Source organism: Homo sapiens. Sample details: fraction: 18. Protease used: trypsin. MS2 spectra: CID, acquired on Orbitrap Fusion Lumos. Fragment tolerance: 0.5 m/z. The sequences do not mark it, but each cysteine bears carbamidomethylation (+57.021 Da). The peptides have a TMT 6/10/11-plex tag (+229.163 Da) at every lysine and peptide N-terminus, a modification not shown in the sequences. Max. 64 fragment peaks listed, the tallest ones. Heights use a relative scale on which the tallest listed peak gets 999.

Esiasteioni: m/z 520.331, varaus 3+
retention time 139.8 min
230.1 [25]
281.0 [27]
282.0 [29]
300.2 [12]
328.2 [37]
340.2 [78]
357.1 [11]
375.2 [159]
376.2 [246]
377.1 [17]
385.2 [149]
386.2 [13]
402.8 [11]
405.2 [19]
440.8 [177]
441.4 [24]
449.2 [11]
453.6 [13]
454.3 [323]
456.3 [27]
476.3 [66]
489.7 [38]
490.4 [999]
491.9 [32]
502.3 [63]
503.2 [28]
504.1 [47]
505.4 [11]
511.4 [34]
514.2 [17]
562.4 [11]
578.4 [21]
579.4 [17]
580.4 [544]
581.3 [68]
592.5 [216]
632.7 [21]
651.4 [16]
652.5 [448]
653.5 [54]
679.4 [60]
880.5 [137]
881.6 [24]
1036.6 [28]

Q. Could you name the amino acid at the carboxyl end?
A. That is lysine (K).

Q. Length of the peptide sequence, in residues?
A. It contains 10 residues.

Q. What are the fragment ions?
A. y4^2+ 340.2, b5^2+ 375.2, y1 376.2, y1 iso1 377.1, b6^2+ 440.8, y6^2+ 454.3, b2 456.3, b7^2+ 490.4, y3 580.4, y3 iso1 581.3, b9^2+ 592.5, b4 652.5, b4 iso1 653.5, y4 679.4, b6 880.5, b6 iso1 881.6, b8 1036.6

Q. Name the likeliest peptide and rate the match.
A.
1. LIPVPMVGFK | 99%

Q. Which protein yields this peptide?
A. Nucleoporin p54 (NUP54, Q7Z3B4), residues 322 to 331.

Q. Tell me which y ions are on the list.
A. y1, y3, y4 and y6.

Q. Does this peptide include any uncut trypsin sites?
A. No site was missed.